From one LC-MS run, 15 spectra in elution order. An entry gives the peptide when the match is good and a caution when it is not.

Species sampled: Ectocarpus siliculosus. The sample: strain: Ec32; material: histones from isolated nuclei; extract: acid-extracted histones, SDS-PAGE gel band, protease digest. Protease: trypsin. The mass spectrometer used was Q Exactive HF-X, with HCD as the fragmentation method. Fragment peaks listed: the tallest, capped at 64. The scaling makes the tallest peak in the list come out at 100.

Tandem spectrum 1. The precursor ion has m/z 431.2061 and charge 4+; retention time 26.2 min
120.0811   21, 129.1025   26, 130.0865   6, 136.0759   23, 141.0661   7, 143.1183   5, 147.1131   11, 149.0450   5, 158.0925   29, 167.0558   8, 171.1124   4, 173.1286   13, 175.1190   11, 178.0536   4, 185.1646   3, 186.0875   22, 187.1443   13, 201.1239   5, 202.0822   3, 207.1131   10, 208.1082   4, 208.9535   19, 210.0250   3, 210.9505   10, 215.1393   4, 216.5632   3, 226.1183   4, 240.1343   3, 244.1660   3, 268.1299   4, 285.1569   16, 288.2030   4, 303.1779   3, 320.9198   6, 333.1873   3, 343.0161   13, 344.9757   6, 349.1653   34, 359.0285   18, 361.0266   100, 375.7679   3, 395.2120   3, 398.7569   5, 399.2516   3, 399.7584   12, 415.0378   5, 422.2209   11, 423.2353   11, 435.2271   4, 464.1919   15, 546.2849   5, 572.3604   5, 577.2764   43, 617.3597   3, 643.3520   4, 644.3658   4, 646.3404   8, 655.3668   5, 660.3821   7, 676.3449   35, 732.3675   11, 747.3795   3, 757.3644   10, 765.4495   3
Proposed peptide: FYKEETKNDSDFAK (prob. 0.60)
Labelled peaks: b5++ at 349.1653, y1-H2O at 129.1025, imm Y at 136.0759, imm F at 120.0811, y1 at 147.1131, y1-NH3 at 130.0865, y2-NH3 at 201.1239

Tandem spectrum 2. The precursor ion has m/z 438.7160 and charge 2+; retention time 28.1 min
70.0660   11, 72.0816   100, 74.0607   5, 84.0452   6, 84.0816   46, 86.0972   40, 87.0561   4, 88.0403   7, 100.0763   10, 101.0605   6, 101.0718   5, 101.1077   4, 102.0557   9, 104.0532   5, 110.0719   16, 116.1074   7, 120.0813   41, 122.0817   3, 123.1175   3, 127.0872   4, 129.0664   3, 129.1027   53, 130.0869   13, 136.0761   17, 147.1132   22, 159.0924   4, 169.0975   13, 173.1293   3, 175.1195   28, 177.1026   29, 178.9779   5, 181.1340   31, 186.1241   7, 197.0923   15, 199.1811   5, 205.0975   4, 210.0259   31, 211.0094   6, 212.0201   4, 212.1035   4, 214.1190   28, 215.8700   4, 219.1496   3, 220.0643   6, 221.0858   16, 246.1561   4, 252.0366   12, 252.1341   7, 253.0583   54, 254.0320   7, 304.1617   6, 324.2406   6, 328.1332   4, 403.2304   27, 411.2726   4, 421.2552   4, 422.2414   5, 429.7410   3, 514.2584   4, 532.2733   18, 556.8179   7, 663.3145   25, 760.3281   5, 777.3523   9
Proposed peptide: VNMEVER (prob. 0.99)
Labelled peaks: imm V at 72.0816, y1 at 175.1195, b2 at 214.1190, y3 at 403.2304, y5 at 663.3145, y4 at 532.2733, b2-NH3 at 197.0923, imm E at 102.0557, y6 at 777.3523, a2 at 186.1241, y2 at 304.1617, imm E-H2O at 84.0452, imm M at 104.0532, y6-NH3 at 760.3281, imm N at 87.0561, y4-H2O at 514.2584, b3-NH3 at 328.1332

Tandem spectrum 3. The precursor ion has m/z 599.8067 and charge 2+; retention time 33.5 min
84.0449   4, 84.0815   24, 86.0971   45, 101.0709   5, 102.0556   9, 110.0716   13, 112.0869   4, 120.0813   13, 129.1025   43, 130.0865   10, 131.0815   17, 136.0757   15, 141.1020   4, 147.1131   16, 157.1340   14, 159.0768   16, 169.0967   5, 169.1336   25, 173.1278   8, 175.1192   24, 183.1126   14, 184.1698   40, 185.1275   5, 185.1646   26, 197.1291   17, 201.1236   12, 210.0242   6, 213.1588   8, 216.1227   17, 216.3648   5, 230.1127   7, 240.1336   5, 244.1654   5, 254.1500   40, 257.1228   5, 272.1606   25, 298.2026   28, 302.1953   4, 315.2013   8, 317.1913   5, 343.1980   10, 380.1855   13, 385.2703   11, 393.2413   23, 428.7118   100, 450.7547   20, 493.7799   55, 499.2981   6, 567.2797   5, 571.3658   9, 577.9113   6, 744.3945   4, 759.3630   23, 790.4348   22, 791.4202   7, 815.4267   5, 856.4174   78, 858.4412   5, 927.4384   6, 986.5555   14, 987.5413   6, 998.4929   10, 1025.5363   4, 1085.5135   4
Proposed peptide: LSAAPPTEDAAR (prob. 0.99)
Labelled peaks: y8++ at 428.7118, y8 at 856.4174, imm L/I at 86.0971, b3-H2O at 254.1500, b3 at 272.1606, y1 at 175.1192, y7 at 759.3630, internal SA-CO at 131.0815, internal SA at 159.0768, b2-H2O at 183.1126, y7++ at 380.1855, b2 at 201.1236, b4 at 343.1980, y10 at 998.4929, imm E at 102.0556, a4 at 315.2013, a2 at 173.1278, internal SAA at 230.1127, y3 at 317.1913, internal AP at 169.0967, internal AAP at 240.1336, a3 at 244.1654, y11 at 1085.5135, imm R-NH3 at 112.0869, imm E-H2O at 84.0449, internal AP-CO at 141.1020

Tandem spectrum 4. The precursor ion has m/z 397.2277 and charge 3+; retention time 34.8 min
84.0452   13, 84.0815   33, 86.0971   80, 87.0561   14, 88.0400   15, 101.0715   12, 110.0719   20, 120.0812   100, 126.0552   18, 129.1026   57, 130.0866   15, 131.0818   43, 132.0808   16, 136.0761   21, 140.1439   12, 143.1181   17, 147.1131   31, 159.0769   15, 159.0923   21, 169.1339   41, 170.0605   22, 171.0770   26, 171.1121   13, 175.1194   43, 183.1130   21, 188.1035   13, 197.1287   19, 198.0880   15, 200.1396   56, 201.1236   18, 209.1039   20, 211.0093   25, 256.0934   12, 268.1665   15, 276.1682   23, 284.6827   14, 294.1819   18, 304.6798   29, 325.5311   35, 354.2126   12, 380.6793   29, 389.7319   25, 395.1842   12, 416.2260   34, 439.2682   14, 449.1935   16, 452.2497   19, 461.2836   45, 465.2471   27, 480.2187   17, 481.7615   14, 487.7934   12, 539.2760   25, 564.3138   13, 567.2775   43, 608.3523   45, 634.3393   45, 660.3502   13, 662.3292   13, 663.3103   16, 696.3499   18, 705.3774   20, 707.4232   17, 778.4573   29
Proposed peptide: QSPVAVFGTKR (prob. 0.99)
Labelled peaks: imm F at 120.0812, y4 at 461.2836, y5 at 608.3523, y1 at 175.1194, y9+++ at 325.5311, imm K-NH3 at 84.0815, y7 at 778.4573, y5++ at 304.6798, b5-H2O at 465.2471, y7++ at 389.7319, y6 at 707.4232, internal PVA at 268.1665, b2-H2O at 198.0880, y8++ at 439.2682, imm Q-NH3 at 84.0452, b6-H2O at 564.3138, a2 at 188.1035, a1 at 101.0715, y6++ at 354.2126, y9++ at 487.7934

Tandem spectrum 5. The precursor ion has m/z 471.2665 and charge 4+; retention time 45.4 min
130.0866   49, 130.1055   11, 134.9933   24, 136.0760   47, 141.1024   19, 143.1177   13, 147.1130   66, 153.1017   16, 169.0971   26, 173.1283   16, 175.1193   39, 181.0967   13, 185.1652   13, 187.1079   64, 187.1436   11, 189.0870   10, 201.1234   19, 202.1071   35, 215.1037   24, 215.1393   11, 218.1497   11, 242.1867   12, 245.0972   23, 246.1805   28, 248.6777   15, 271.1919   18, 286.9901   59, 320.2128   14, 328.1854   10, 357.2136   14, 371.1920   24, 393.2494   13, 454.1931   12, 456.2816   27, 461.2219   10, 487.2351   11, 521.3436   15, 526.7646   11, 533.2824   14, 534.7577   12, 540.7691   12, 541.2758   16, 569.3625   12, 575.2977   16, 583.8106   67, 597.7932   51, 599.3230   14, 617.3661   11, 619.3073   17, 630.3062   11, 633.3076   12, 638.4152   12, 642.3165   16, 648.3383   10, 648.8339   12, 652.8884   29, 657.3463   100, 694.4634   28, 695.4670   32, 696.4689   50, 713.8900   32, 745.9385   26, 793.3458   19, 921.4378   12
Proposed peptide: LKDVIFTSRDADKFVK (prob. 0.99)
Labelled peaks: y11++ at 657.3463, y10++ at 583.8106, y1 at 147.1130, y1-NH3 at 130.0866, y12++ at 713.8900, y2 at 246.1805, b4 at 456.2816, y10-NH3++ at 575.2977, y4 at 521.3436, y9++ at 533.2824, b3 at 357.2136, y3 at 393.2494, y11-NH3++ at 648.8339, b5 at 569.3625, b2 at 242.1867, y11-H2O++ at 648.3383, internal DVI at 328.1854

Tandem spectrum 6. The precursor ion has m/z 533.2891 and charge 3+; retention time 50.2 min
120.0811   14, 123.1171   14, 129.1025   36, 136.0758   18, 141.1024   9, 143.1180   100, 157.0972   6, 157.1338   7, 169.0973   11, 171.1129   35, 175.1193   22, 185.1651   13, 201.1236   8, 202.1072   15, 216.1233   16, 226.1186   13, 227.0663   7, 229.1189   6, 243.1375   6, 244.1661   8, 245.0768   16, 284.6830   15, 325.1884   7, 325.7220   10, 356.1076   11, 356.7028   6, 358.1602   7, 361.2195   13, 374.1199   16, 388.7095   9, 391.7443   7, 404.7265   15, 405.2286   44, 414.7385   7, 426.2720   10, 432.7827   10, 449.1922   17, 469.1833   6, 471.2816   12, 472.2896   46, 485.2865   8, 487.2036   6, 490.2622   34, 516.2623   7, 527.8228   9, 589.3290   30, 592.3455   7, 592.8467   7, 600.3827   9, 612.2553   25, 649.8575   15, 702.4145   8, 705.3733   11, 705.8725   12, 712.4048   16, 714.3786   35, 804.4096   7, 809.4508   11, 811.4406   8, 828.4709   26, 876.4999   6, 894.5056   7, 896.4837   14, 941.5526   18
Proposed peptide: AVEDELLNNKPSLR (prob. 0.99)
Labelled peaks: a2 at 143.1180, y4 at 472.2896, y12++ at 714.3786, b2 at 171.1129, y7 at 828.4709, y1 at 175.1193, y8 at 941.5526, internal EDE at 374.1199, y11++ at 649.8575, y8++ at 471.2816, y12-NH3++ at 705.8725, y12-H2O++ at 705.3733, internal EDE-H2O at 356.1076, internal KPSL at 426.2720, y9++ at 527.8228, y5 at 600.3827, y7-NH3 at 811.4406, y7++ at 414.7385, y10++ isotope at 592.8467, y10++ at 592.3455, internal DEL at 358.1602, internal EDEL at 487.2036

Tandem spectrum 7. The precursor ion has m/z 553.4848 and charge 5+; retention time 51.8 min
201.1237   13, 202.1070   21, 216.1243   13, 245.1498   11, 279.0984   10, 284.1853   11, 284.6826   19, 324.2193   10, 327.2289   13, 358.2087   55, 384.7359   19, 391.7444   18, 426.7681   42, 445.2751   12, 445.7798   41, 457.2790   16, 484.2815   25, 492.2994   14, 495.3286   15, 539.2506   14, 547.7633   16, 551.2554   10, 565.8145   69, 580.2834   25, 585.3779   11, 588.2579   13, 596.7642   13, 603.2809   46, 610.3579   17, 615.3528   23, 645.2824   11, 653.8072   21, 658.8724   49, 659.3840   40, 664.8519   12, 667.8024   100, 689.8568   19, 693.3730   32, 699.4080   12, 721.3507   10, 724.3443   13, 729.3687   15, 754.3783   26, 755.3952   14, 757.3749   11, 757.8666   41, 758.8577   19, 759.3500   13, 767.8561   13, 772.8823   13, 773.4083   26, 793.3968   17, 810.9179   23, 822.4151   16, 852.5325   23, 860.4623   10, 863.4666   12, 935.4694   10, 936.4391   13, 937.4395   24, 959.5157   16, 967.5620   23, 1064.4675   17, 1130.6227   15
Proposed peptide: AAQDKDRYEQELSVYDGPLKVPNK (prob. 0.90)
Labelled peaks: b11++ at 667.8024, y10++ at 565.8145, y3 at 358.2087, y12++ at 658.8724, b10++ at 603.2809, y8++ at 426.7681, y9++ at 484.2815, y8 at 852.5325, y11++ at 615.3528, y9 at 967.5620, b13-H2O++ at 758.8577, y4 at 457.2790, y10 at 1130.6227, b9++ at 539.2506, b13-NH3++ at 759.3500, b13++ at 767.8561, b12++ at 724.3443, internal LS at 201.1237, y5 at 585.3779, internal YD at 279.0984

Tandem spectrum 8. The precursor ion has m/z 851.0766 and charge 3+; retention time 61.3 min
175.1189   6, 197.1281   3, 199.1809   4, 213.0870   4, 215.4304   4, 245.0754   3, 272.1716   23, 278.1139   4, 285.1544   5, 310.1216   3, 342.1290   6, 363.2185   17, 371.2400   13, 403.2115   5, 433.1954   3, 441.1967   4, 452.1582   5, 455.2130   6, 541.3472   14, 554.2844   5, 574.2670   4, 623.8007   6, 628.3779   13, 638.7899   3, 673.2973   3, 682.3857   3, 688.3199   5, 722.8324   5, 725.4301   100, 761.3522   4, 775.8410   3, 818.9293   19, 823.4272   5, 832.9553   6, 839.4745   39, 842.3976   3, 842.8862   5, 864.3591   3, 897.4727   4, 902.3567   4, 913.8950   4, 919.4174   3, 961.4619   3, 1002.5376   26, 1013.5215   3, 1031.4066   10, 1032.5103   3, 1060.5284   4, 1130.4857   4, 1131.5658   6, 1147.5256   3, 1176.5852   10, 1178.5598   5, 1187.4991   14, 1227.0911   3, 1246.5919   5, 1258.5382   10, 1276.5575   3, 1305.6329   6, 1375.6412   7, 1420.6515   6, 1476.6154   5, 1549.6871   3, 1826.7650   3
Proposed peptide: VPDELKTNYADE[Methyl]C[Carbamidomethyl]YNPSGIVPR (prob. 0.99)
Labelled peaks: y7 at 725.4301, y8 at 839.4745, y9 at 1002.5376, y2 at 272.1716, y7++ at 363.2185, y5 at 541.3472, y6 at 628.3779, y3 at 371.2400, internal PDE at 342.1290, internal PDEL at 455.2130, b11++ at 623.8007, y1 at 175.1189, y12 at 1420.6515, y11 at 1305.6329, b10 at 1131.5658, b5 at 554.2844, b11 at 1246.5919, b9 at 1060.5284, b4 at 441.1967, internal PD at 213.0870, b8 at 897.4727, b15++ at 913.8950, internal NY at 278.1139, b2 at 197.1281, internal DE at 245.0754, b6 at 682.3857, b13 at 1549.6871

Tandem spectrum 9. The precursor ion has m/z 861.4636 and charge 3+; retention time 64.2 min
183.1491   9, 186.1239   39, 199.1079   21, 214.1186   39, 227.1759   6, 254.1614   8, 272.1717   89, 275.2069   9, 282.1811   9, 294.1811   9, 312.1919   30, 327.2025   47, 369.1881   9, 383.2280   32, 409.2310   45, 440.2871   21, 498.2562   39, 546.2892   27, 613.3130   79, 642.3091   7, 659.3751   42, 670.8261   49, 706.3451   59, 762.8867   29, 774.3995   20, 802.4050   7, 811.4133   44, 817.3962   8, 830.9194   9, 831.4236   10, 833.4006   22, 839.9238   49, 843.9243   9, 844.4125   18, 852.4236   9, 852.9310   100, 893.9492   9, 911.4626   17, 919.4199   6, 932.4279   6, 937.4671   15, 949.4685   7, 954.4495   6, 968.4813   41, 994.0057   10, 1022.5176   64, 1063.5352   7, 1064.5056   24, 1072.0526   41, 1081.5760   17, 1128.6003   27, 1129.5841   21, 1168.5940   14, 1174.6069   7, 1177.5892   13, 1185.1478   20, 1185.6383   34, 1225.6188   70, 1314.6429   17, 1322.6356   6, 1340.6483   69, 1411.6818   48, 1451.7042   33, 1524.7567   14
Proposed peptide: NVLLVGLSGDR[Methyl]GLC[Carbamidomethyl]GAYNSYAIKK (prob. 0.75) or NVLLVGLSGDRGLC[Carbamidomethyl]GAYNSYAIK[Methyl]K (prob. 0.15)
The peaks do not settle the modification site.
Labelled peaks for the leading candidate: y19++ at 1022.5176, b3 at 327.2025, y20++ at 1072.0526, b2 at 214.1186, a2 at 186.1239, y21++ at 1128.6003, b4 at 440.2871, y18++ at 994.0057, y2 at 275.2069, y16++ at 893.9492, y20-NH3++ at 1063.5352

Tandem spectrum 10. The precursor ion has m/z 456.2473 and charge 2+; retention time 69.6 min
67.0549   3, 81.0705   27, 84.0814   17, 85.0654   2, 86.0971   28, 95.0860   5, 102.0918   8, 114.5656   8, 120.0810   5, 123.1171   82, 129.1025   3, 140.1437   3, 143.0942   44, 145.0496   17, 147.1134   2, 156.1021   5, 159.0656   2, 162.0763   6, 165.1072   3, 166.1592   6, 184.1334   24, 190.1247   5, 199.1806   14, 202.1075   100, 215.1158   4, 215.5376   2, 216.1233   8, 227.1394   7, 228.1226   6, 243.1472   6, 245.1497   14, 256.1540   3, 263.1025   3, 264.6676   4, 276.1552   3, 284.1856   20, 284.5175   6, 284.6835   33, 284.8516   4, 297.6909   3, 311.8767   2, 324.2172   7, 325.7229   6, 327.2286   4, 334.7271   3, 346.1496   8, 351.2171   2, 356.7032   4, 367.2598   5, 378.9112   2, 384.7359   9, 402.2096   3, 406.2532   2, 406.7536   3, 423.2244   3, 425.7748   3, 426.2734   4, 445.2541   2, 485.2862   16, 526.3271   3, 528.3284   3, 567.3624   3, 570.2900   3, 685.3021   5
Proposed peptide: LLDFFEK (prob. 0.90)
Labelled peaks: imm L/I at 86.0971, imm K-NH3 at 84.0814, a2 at 199.1806, imm F at 120.0810, y3 at 423.2244, y2 at 276.1552, y4 at 570.2900, y1-H2O at 129.1025, y1 at 147.1134

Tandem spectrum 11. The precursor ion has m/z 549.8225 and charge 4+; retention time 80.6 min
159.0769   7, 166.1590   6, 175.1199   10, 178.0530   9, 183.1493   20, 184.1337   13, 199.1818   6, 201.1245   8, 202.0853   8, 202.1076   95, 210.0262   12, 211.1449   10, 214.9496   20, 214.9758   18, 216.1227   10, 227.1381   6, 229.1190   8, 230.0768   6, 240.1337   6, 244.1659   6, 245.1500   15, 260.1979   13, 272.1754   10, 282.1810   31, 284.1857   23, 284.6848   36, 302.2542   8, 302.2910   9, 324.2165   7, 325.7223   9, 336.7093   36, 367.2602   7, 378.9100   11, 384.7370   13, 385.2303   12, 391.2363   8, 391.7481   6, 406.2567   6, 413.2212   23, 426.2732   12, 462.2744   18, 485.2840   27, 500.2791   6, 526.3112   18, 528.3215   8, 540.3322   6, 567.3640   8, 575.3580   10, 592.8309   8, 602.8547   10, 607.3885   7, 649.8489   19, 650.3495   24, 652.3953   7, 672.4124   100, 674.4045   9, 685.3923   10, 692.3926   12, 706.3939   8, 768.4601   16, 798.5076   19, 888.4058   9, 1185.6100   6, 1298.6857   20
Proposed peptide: LDKLKEAIDASGGLIPLAMIK (prob. 0.90)
Labelled peaks: y6 at 672.4124, y6++ at 336.7093, internal PLA at 282.1810, b13++ isotope at 650.3495, internal PLAM at 413.2212, b13 at 1298.6857, b13++ at 649.8489, y4 at 462.2744, y7-NH3 at 768.4601, y7-NH3++ at 384.7370, y2 at 260.1979, y5 at 575.3580, y3 at 391.2363, b14++ at 706.3939, b2 at 229.1190, b11++ at 592.8309, a2 at 201.1245, b4-NH3++ at 227.1381

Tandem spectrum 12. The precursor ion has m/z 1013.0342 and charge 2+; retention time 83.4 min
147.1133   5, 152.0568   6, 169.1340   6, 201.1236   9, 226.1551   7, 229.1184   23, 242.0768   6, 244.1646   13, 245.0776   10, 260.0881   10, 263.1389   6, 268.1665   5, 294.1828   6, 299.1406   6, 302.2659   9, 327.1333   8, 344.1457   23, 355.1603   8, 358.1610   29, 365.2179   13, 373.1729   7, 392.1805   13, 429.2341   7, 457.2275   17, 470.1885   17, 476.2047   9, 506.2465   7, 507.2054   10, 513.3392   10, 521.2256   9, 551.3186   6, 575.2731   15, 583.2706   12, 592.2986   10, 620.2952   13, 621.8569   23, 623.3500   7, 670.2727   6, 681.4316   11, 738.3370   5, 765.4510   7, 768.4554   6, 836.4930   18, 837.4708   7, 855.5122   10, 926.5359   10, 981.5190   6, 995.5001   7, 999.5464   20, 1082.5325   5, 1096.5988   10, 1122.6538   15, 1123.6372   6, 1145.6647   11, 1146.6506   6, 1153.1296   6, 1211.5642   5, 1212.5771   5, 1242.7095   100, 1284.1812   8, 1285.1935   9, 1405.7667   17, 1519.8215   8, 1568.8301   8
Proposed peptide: LDEVYYPPVASVTLAYPK (prob. 0.90)
Labelled peaks: y12 at 1242.7095, b3 at 358.1610, b2 at 229.1184, y12++ at 621.8569, internal DEV at 344.1457, b4 at 457.2275, y13 at 1405.7667, internal EVY at 392.1805, y2 at 244.1646, internal PPVA at 365.2179, b5 at 620.2952, y11 at 1145.6647, internal DEVY at 507.2054, a5 at 592.2986, a2 at 201.1236, y14 at 1568.8301, y2-H2O at 226.1551, a4 at 429.2341, internal PPVASV at 551.3186, internal PPV at 294.1828, internal PVA at 268.1665, y1 at 147.1133

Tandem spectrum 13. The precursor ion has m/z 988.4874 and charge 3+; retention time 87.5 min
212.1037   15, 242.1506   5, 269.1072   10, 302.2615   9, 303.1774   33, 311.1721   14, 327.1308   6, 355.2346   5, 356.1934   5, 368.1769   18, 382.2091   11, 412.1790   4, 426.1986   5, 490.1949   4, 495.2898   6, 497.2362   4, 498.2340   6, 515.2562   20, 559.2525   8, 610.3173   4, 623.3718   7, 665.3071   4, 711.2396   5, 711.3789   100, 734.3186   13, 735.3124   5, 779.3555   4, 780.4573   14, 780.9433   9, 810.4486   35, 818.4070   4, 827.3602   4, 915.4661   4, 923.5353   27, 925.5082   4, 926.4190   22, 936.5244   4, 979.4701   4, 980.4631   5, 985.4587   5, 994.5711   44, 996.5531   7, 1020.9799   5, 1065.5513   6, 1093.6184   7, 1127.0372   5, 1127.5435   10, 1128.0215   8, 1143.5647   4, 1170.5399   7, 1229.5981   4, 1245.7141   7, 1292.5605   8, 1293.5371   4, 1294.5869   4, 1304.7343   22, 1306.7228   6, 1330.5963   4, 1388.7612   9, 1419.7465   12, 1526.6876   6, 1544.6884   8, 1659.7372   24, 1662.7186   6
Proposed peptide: MHVPAENFPFC[Carbamidomethyl]TIDPNVAIVPVPDQR (prob. 0.99)
Labelled peaks: y6 at 711.3789, y9 at 994.5711, y7 at 810.4486, y2 at 303.1774, y8 at 923.5353, b14 at 1659.7372, b8 at 926.4190, y12 at 1304.7343, y4 at 515.2562, b3 at 368.1769, internal PN at 212.1037, internal PNV at 311.1721, internal PFC[Carbamidomethyl]TID at 734.3186, y13 at 1419.7465, internal PNVA at 382.2091, b2 at 269.1072, b20++ isotope at 1127.5435, b13 at 1544.6884, internal PAENF at 559.2525, b10 at 1170.5399, y10 at 1093.6184, y4-NH3 at 498.2340, internal PNVAI at 495.2898, b13-H2O at 1526.6876, internal DPN at 327.1308, b20++ at 1127.0372, b17++ at 985.4587, internal DPNV at 426.1986, b18++ at 1020.9799, y6++ at 356.1934, internal C[Carbamidomethyl]TID at 490.1949, b7 at 779.3555, b11 at 1330.5963, b6 at 665.3071

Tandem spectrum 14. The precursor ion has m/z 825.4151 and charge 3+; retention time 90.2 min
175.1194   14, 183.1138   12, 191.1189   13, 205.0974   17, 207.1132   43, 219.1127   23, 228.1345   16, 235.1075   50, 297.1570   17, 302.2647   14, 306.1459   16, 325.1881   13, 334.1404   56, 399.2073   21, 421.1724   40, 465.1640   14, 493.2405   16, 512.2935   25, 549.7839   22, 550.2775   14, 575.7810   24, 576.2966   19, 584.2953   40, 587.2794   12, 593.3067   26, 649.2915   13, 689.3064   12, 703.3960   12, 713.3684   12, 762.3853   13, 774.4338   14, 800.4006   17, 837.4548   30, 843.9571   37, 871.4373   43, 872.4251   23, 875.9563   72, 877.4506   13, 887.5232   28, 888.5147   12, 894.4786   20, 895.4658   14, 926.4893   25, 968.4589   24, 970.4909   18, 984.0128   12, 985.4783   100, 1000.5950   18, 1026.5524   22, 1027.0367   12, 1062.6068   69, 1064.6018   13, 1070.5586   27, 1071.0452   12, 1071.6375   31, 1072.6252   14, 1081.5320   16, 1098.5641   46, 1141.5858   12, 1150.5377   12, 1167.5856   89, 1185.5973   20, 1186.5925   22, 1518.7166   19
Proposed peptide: FGMSSLTPMAM[Oxidation]ELPKPTIFFGR (prob. 0.55) or FGMSSLTPM[Oxidation]AMELPKPTIFFGR (prob. 0.30)
The peaks do not settle the modification site.
Labelled peaks for the leading candidate: y15++ at 875.9563, y9 at 1062.6068, y15-CH4SO++ at 843.9571, y7 at 837.4548, y16++ at 926.4893, y18++ at 1026.5524, y16-CH4SO++ at 894.4786, b2 at 205.0974, y1 at 175.1194
Another precursor seems to contribute: YGEDIAILAGDALLSK [z=2] - b4 at 465.1640, y7 at 703.3960, y8 at 774.4338, y9 at 887.5232, y11 at 1071.6375

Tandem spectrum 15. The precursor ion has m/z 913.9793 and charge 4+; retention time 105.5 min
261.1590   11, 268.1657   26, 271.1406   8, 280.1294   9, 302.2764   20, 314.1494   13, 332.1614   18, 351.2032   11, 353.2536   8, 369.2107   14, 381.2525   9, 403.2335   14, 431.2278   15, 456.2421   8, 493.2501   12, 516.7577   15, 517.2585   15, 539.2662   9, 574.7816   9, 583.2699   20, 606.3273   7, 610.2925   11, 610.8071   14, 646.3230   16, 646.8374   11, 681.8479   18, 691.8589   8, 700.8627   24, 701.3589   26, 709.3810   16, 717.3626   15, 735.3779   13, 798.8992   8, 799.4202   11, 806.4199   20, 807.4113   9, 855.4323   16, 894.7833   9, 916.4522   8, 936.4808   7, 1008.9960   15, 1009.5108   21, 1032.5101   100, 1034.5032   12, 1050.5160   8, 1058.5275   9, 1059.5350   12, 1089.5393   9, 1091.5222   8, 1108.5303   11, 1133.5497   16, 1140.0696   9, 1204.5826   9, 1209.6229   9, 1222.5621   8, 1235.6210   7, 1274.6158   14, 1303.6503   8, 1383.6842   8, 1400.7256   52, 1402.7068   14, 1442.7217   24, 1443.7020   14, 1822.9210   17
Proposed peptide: LFLDVDAGEKDAPAPGLIPSFVPGLTPEAEIFNGR (prob. 0.90)
Labelled peaks: y9 at 1032.5101, y13 at 1400.7256, y13++ isotope at 701.3589, internal PGL at 268.1657, b14 at 1442.7217, y13++ at 700.8627, y7 at 806.4199, internal PSF at 332.1614, y10 at 1133.5497, b17++ at 855.4323, y9++ isotope at 517.2585, internal PSFV at 431.2278, y6-H2O at 717.3626, y9++ at 516.7577, internal PGLT at 369.2107, y27-H2O++ at 1402.7068, b12 at 1274.6158, internal PSF-H2O at 314.1494, y6 at 735.3779, y4 at 493.2501, b2 at 261.1590, b16++ at 798.8992, y13-H2O++ at 691.8589, y13-NH3 at 1383.6842, y12 at 1303.6503, y5 at 606.3273